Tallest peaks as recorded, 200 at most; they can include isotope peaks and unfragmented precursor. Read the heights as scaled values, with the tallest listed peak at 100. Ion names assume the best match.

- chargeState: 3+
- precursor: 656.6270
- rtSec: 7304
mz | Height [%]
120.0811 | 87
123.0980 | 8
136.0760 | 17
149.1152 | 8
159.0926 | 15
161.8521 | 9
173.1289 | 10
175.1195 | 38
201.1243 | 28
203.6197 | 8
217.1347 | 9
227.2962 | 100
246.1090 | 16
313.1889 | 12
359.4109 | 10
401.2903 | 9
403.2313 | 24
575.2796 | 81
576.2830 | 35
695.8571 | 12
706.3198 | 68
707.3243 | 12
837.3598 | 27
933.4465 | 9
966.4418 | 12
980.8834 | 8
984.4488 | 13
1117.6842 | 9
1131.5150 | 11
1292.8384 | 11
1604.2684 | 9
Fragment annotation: {"175.1195": "y1 +R", "403.2313": "y3 +LD", "575.2796": "y5 +GD", "706.3198": "y6 +M", "837.3598": "y7 +M", "984.4488": "b9", "1131.5150": "b10 +F", "966.4418": "b9-18", "217.1347": "a2", "576.2830": "int. PSPFF", "120.0811": "Imm-F", "707.3243": "y6 isotope"}
Putative IDs:
1) FPSPFFSSSFMMGDLDR - strong, 90%
Intensity explained: 57% | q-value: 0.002 | Residues whose order the peaks leave open: F1-S9, G13-D14, L15-D16

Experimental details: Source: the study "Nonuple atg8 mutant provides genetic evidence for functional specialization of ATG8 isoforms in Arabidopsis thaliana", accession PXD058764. Taxonomy: Arabidopsis thaliana. Conditions of this sample: strain: Col-0; material: seedlings, 7-day-old; extract: streptavidin pull-down of biotinylated proteins, on-bead trypsin digest. The digesting enzyme was trypsin. MS2 spectra: HCD, acquired on Orbitrap Exploris 480.